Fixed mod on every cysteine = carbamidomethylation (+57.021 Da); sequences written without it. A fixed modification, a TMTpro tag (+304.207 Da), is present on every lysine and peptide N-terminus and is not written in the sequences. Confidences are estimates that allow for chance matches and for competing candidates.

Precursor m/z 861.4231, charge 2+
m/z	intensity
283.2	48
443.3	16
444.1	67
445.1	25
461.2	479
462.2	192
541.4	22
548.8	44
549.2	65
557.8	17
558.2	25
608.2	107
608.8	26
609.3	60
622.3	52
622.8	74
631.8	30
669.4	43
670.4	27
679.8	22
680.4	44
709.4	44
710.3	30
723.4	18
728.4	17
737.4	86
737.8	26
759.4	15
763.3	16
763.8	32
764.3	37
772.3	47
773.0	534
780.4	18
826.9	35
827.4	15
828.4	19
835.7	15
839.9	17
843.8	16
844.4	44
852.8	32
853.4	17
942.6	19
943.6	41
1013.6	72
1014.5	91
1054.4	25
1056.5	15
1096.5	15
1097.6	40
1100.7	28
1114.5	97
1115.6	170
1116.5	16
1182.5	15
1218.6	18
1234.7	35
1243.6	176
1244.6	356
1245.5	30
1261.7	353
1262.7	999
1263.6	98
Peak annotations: 461.2 y4, 608.2 y5, 709.4 y6, 541.4 b2, 669.4 b3, 1013.6 b6, 1114.5 b7, 1261.7 b8, 737.4 b10++, 444.1 y4-NH3, 1097.6 b7-NH3, 1243.6 b8-H2O, 1244.6 b8-NH3, 445.1 y4-NH3 isotope, 462.2 y4 isotope, 1245.5 b8-NH3 isotope
Proposed peptide: HVQWSATFPNAC
Probability correct: 99%
Could also be: none close
Mods: only the fixed ones
Mass error: +0.0 ppm
Matched intensity: 41%
Bond coverage: 6 of 11
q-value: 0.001
From protein: Probable subtilase-type protease inhibitor (sti, A0A291Q0S2)
Neutral mass: 1720.832 Da
Termini: one end was not made by the enzyme
Order taken from the database: H1-V2, W4-A6, P9-N10, A11-C12

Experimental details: The sample was prepared from Streptomyces formicae. Experimental condition: material: whole-cell biomass; medium: SFM agar; time: 5 days growth. Proteolytic enzyme: trypsin. The peptide ions were fragmented by CID; the mass spectrometer was Orbitrap Eclipse. Low-resolution MS/MS; allow 0.5 m/z on fragment masses.